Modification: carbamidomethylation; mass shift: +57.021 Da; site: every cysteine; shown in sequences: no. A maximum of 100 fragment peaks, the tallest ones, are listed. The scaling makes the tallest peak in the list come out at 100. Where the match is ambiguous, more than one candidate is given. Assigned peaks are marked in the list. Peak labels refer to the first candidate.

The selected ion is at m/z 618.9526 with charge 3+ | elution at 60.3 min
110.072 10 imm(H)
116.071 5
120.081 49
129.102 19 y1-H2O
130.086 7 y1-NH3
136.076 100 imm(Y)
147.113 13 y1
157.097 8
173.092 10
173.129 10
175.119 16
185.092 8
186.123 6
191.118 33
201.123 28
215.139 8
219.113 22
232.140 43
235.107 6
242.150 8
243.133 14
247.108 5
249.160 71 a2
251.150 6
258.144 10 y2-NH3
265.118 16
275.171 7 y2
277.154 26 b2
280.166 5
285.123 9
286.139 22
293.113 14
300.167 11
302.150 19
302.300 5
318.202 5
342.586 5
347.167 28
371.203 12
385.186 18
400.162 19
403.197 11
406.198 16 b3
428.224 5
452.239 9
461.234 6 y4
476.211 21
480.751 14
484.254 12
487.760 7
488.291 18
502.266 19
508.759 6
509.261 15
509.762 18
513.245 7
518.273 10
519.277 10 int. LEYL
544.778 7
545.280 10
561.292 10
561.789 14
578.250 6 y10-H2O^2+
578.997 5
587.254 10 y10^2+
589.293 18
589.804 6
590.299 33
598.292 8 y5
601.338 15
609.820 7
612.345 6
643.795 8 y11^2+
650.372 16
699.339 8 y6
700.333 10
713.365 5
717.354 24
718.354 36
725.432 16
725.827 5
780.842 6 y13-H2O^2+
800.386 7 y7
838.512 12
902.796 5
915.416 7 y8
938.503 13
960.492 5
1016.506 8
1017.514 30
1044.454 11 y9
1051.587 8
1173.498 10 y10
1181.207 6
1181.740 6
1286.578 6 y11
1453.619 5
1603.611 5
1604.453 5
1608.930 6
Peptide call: YLEYLEEDTTHDAQK (almost certain, 99%)
Modifications: none; Precursor mass error: +2.2 ppm; Explained intensity: 28%; Bond coverage: 12 of 14; Protein match: Ammonium-dependent carbamoyl phosphate synthetase (A0A0F7SR08); Organism: Phaffia rhodozyma; Observed mass: 1853.836 Da; Stretches of unproven order: Y1-L2, D12-A13
Likely interfering peptide: DFHLLSHLQK [z=2] - b3 400.162, b4 513.245, y5 612.345, b6 713.365, y6 725.432, y7 838.512

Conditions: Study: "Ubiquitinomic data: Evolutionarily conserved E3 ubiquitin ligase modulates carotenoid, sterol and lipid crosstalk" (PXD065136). The sample derives from Phaffia rhodozyma. Conditions of this sample: strain: CBS 6938; genotype: wild type; material: cells; time: 12 h culture; extract: K-ε-GG ubiquitin remnant peptide enrichment. Digestion was done with trypsin. The spectra come from Q Exactive HF-X, and fragmentation was by HCD.